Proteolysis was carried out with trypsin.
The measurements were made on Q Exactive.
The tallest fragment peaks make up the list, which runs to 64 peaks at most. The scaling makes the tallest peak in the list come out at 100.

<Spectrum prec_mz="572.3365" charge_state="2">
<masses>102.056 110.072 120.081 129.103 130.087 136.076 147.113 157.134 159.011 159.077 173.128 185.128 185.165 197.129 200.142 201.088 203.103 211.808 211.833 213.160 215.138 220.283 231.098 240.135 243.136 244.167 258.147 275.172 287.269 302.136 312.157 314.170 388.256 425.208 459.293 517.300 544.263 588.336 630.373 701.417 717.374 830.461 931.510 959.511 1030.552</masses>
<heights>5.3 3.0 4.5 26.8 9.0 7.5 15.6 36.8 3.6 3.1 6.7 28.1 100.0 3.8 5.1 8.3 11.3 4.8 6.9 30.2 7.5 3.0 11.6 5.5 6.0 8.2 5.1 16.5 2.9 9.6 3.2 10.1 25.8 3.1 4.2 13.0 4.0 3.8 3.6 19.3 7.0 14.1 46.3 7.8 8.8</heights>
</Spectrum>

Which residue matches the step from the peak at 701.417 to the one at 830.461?
The difference is 129.044, which corresponds to glutamate (E), residue mass 129.043.

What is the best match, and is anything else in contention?
IVTEAIELGAK
Match confidence: 99%
Could also be: nothing close

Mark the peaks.
a(2)+ 185.165, y(9)+ 931.510, int(AI-CO) 157.134, b(2)+ 213.160, int(AI) 185.128, y(1)-H2O+ 129.103, y(4)+ 388.256, y(7)+ 701.417, y(3)+ 275.172, y(1)+ 147.113, y(8)+ 830.461, y(5)+ 517.300, int(TE) 231.098, int(TE-CO) 203.103, int(EAI) 314.170, int(TEA) 302.136, y(1)-NH3+ 130.087, int(EA) 201.088, int(IE-CO) 215.138, int(IE) 243.136, imm(E) 102.056, y(3)-NH3+ 258.147

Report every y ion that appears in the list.
y1, y3, y4, y5, y7, y8 and y9.